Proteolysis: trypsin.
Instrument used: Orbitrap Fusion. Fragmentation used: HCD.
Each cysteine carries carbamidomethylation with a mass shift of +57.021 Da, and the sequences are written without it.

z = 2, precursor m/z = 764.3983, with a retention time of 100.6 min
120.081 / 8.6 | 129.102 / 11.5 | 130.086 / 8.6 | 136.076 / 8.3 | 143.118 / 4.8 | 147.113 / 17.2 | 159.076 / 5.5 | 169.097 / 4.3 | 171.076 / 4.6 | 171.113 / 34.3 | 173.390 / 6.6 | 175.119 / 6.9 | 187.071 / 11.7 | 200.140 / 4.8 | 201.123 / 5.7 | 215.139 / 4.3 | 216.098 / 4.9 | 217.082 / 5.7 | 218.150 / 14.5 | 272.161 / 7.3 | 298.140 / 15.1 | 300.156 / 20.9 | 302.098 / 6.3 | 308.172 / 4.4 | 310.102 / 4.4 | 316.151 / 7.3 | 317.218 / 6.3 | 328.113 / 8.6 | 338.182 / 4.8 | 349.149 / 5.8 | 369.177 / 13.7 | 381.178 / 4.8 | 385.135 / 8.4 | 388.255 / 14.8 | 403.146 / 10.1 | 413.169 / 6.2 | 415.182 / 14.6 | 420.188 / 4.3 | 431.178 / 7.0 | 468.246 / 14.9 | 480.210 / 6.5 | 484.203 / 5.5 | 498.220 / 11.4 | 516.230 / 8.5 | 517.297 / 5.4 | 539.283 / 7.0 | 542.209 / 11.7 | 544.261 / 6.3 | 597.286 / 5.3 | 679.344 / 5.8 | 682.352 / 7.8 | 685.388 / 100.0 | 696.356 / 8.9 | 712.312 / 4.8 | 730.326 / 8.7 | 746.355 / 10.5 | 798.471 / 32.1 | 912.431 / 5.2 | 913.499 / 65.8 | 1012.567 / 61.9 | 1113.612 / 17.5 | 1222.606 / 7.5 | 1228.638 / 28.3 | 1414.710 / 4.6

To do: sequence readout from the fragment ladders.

The precursor at m/z 764.3983 with charge 2+ has a neutral mass of 1526.782 Da.

Start at 19.018 (water plus a proton) and follow the y series from the C-terminus:
y1 147.113: +128.095 = K
y2 218.150: +71.037 = A
y3 317.218: +99.068 = V
y4 388.255: +71.037 = A
y5 517.297: +129.042 = E
y7 685.388: +168.091 = a gap (could be A + P, in either order)
y8 798.471: +113.083 = L/I
y9 913.499: +115.028 = D
y10 1012.567: +99.068 = V
y11 1113.612: +101.045 = T
y12 1228.638: +115.026 = D
y ion 1414.710: +186.072 = a gap (could be W, or A + D, or E + G, in either order)
Subtract the last y ion from the whole peptide (MH+): 113.08 = L/I

b series, read from the N-terminus, beginning at a proton (1.007):
b2 171.113: +170.106 = a gap (could be A + V, or G + L/I, in either order)
b3 300.156: +129.043 = E
b4 415.182: +115.026 = D
b5 516.230: +101.048 = T
b7 730.326: +214.096 = a gap (could be D + V, in either order)

Across the two ladders, b 171.113 to the complement of y 1414.710: 57.03 = G

What the steps support is LGEDTVDL[168.091 Da]EAVAK; they leave the rest open. I and L are not distinguished.

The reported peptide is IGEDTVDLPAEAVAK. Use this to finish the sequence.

The gap of 168.091 is PA, calculated 168.090.
Calculated mass 1526.783 Da; observed 1526.782 Da.

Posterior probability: 0.99
Peak labels:
685.388  y7
913.499  y9
1012.567  y10
171.113  b2
798.471  y8
1228.638  y12
300.156  b3
1113.612  y11
147.113  y1
298.140  int. PAE
468.246  int. PAEAV
388.255  y4
415.182  b4
218.150  y2
369.177  int. PAEA
187.071  int. GE
129.102  y1-H2O
498.220  b5-H2O
403.146  int. GEDT
730.326  b7
130.086  y1-NH3
516.230  b5
272.161  a3
316.151  int. DTV
431.178  int. DTVD
539.283  int. PAEAVA
302.098  int. GED
317.218  y3
679.344  y13 2+
201.123  y2-NH3
217.082  int. DT
159.076  int. GE-CO
517.297  y5
597.286  b6-H2O
200.140  y2-H2O
712.312  b7-H2O
143.118  a2
1414.710  y14
169.097  int. PA